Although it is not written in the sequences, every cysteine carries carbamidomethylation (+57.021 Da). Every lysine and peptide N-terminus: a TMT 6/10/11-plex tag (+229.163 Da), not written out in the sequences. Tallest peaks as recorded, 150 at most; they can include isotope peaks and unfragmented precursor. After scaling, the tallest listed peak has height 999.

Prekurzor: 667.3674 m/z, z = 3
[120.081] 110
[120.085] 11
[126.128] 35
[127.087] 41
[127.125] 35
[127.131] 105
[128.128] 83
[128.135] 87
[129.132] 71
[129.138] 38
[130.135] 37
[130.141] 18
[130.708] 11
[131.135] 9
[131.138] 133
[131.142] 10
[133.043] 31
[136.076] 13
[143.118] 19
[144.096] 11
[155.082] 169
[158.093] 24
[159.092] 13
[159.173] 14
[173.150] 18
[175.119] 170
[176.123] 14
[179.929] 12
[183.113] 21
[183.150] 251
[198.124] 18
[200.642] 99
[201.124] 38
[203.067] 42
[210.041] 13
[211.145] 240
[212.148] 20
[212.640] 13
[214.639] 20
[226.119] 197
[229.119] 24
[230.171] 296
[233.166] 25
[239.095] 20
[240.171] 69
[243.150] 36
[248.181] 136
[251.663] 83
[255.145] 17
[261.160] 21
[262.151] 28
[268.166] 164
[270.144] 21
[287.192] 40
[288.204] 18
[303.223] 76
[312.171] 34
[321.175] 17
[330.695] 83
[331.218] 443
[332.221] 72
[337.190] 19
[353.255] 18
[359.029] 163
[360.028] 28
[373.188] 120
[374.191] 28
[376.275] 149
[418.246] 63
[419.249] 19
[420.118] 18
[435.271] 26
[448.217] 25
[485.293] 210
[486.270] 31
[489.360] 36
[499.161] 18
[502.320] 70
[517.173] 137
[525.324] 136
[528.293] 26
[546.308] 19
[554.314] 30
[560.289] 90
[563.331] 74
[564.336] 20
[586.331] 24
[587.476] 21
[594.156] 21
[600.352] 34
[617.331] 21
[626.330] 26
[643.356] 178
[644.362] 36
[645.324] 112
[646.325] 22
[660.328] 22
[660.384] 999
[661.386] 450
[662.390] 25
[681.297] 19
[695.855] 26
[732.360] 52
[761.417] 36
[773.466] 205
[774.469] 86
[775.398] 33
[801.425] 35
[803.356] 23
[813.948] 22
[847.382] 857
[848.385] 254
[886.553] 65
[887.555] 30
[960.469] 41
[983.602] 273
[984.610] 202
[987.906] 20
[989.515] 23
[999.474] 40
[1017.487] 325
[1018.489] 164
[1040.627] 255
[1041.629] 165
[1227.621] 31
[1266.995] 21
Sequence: TPGCSDLGPLIPQFLR
ID confidence: confident
Modifications: only the fixed ones
Elemental formula: C87[13C]4H147N22[15N]O25S
Precursor mass error: +2.0 ppm
Share of listed intensity explained: 82%
Backbone bonds with an ion: 14 of 15
From protein: Integrator complex assembly factor BRAT1 (BRAT1, Q6PJG6)
Protein positions: 484-499
Taxon: Homo sapiens
Order taken from the database: P2-G3
Explained peaks:
175.119,y1
288.204,y2
435.271,y3
563.331,y4
660.384,y5
330.695,y5^2
773.466,y6
886.553,y7
983.602,y8
1040.627,y9
331.218,b1
485.293,b3
645.324,b4
732.360,b5
847.382,b6
960.469,b7
1017.487,b8
1227.621,b10
158.093,y1-NH3
418.246,y3-NH3
546.308,y4-NH3
643.356,y5-NH3
999.474,b8-H2O
303.223,a1
617.331,a4
127.087,int PG-CO
155.082,int PG
183.150,int PL-CO
198.124,int PQ-CO
201.124,int DL-CO
203.067,int SD
211.145,int PL
226.119,int PQ
229.119,int DL
233.166,int FL-CO
261.160,int FL
268.166,int LGP
373.188,int PQF
420.118,int GCSD
486.270,int IPQF
517.173,int PGCSD
120.081,imm(F)
133.043,imm(C(cam))
230.171,intact tag
126.128,tag reporter
127.125,tag reporter
127.131,tag reporter
128.128,tag reporter
128.135,tag reporter
129.132,tag reporter
129.138,tag reporter
130.135,tag reporter
130.141,tag reporter
131.135,tag reporter
131.138,tag reporter
131.142,tag reporter
176.123,y1+i
212.148,int PL+i
332.221,b1+i
374.191,int PQF+i
419.249,y3-NH3+i
564.336,y4+i
644.362,y5-NH3+i
646.325,b4+i
661.386,y5+i
662.390,y5+2i
774.469,y6+i
848.385,b6+i
887.555,y7+i
984.610,y8+i
1018.489,b8+i
1041.629,y9+i

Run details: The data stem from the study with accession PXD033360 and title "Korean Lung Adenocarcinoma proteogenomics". Origin (species): Homo sapiens. Conditions of this sample: material: lung tissue; clinical group: never-smoker lung adenocarcinoma without EGFR or ALK alteration; extract: tryptic peptides, high-pH reversed-phase fraction, global proteome; fraction: 15. The peptides result from digestion with trypsin. These are HCD spectra acquired on Q Exactive.